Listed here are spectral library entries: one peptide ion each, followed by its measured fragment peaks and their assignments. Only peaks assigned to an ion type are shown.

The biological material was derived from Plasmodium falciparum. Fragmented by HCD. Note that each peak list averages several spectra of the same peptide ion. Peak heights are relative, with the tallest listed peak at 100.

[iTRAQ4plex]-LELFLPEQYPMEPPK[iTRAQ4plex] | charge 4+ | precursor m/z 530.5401
101.0712 | 7 = immonium Q
102.0552 | 16 = immonium E
104.0532 | 5 = immonium M
136.0761 | 43 = immonium Y
145.1084 | 15 = intact tag
194.6380 | 9 = y2^2+
199.1084 | 15 = internal-PE-CO
201.1062 | 13 = internal-PM-CO
209.0930 | 4 = internal-PE-H2O
215.1398 | 4 = internal-EL-CO
227.1035 | 27 = internal-PE
229.1012 | 13 = internal-PM
230.1983 | 4 = a1
240.0987 | 4 = internal-EQ-H2O
243.1351 | 4 = internal-EL
243.1646 | 42 = y3^2+
258.1093 | 3 = internal-EQ
258.1943 | 10 = b1
261.0912 | 4 = internal-ME
291.2159 | 100 = y1
355.1625 | 50 = internal-PEQ
358.1443 | 15 = internal-PME
387.2378 | 27 = b2
388.2688 | 94 = y2
467.3118 | 4 = y3-H2O
472.3265 | 10 = a3
485.3224 | 81 = y3
487.2636 | 5 = internal-FLPE
500.3220 | 77 = b3
518.2264 | 19 = internal-PEQY
526.2889 | 5 = precursor-NH3^4+
596.3545 | 16 = y4-H2O
615.2790 | 5 = internal-PEQYP
619.3972 | 19 = a4
647.3912 | 67 = b4
760.4758 | 33 = b5
842.4577 | 12 = y6
Confidence: very strong, 99%